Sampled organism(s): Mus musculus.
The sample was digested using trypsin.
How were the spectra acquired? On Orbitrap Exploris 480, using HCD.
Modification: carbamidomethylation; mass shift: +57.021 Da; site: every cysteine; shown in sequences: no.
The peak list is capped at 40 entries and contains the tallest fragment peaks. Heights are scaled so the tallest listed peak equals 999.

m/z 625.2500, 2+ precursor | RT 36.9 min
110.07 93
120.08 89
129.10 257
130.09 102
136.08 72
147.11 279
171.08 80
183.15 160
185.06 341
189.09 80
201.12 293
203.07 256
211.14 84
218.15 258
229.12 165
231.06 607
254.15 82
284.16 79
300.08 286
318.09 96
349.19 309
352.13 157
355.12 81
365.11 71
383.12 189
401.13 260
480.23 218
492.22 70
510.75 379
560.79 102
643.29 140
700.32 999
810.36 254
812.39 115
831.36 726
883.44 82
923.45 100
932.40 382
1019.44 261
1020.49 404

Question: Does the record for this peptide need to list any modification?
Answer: Yes, modified as follows: deamidation on N2.

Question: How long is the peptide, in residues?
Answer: Residue count: 11.

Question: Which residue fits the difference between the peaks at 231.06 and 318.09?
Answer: Peak-to-peak difference 87.03; matches serine (S), residue mass 87.03.

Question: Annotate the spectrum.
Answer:
* 147.11 = y1
* 218.15 = y2
* 349.19 = y3
* 480.23 = y4
* 643.29 = y5
* 700.32 = y6
* 831.36 = y7
* 932.40 = y8
* 1019.44 = y9
* 231.06 = b2
* 318.09 = b3
* 129.10 = y1-H2O
* 130.09 = y1-NH3
* 201.12 = y2-NH3
* 300.08 = b3-H2O
* 401.13 = b4-H2O
* 203.07 = a2
* 171.08 = int(ST-H2O)
* 189.09 = int(ST)
* 352.13 = int(MGY)
* 136.08 = Imm-Y

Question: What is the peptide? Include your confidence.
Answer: DN[Deamidated]STMGYMMAK (high)